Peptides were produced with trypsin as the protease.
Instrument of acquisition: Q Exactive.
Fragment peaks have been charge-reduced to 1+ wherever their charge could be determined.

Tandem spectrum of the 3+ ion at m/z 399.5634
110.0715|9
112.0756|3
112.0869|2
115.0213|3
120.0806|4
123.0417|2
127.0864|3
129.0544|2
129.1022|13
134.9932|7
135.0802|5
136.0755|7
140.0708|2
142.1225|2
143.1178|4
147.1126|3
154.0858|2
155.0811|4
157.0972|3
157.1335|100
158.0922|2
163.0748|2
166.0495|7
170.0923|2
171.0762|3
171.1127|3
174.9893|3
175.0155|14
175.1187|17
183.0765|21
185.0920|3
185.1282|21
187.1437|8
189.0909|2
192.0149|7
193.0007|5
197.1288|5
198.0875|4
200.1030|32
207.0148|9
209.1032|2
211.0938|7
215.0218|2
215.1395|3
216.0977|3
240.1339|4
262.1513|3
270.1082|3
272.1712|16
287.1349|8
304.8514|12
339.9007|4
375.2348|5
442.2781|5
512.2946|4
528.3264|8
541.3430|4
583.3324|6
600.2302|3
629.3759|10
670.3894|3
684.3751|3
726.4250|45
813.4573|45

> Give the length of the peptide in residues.
Number of residues: 11.

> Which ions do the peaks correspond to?
112.0869	R-NH3 immonium
157.0972	internal SP-CO
157.1335	a(2)
158.0922	y(1)-NH3
175.1187	y(1)
185.0920	internal SP
185.1282	b(2)
198.0875	internal QS-H2O
200.1030	internal AQ
216.0977	internal QS
272.1712	y(2)
287.1349	internal AQS
528.3264	y(4)
629.3759	y(5)
726.4250	y(6)
813.4573	y(7)

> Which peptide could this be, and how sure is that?
AIAQSPTQKPR
ID confidence: secure, 99%

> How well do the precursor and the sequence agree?
m/z calculated: 399.5630. Resulting error: +0.9 ppm.

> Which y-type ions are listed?
y1, y2, y4, y5, y6 and y7.

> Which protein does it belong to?
DEAD/DEAH box helicase-like (Synpcc7942_0874, Q31PW5), residues 675 to 685 (shared; other genes: 1).